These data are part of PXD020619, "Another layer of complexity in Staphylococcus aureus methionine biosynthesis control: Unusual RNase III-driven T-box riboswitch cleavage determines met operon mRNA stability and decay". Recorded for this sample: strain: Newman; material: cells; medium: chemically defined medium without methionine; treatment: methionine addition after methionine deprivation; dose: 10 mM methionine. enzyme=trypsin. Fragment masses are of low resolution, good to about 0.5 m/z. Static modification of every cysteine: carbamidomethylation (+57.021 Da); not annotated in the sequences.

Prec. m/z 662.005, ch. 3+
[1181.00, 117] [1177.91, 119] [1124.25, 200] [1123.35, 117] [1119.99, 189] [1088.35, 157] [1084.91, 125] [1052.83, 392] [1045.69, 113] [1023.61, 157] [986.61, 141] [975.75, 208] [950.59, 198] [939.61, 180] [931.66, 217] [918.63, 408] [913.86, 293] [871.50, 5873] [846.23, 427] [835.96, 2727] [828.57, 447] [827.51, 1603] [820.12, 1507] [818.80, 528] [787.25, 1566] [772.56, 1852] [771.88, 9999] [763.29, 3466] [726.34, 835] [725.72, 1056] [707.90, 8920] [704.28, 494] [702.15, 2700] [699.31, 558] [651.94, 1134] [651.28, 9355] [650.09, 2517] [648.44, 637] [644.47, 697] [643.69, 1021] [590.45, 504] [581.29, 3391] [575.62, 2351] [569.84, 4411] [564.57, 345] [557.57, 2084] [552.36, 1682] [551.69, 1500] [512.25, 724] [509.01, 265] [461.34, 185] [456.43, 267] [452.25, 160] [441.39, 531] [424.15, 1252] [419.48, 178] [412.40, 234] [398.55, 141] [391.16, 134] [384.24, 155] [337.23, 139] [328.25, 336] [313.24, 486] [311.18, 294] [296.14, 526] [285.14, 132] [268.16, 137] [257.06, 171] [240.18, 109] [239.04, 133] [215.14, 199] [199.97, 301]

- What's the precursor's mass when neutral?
  From (m/z − 1.00728) × 3 we get 1982.993 Da.

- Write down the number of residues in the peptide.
  17 residues.

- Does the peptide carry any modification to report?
  Yes, report a heavy SILAC label on K17.

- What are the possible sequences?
  * ELAQQLYDAANHLSQFK(+8) | 99%

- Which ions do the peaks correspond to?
  296.14 [b3-H2O] | 424.15 [b4-H2O] | 441.39 [y7^2] | 512.25 [y9^2] | 552.36 [b10^2 or b5-H2O] | 569.84 [y10^2] | 581.29 [y15^3] | 651.28 [y11^2] | 707.90 [y12^2] | 725.72 [b13-H2O^2 or b13-NH3^2] | 771.88 [y13^2] | 835.96 [y14^2] | 871.50 [y15^2]

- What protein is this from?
  DEAD-box ATP-dependent RNA helicase CshB (cshB, A0A0H3KGR0), residues 83 to 99.

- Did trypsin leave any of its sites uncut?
  No site was missed.

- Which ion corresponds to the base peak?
  At m/z 771.88 the ion is y13^2, which denotes the last 13 residues (QLYDAANHLSQFK), charge 2+.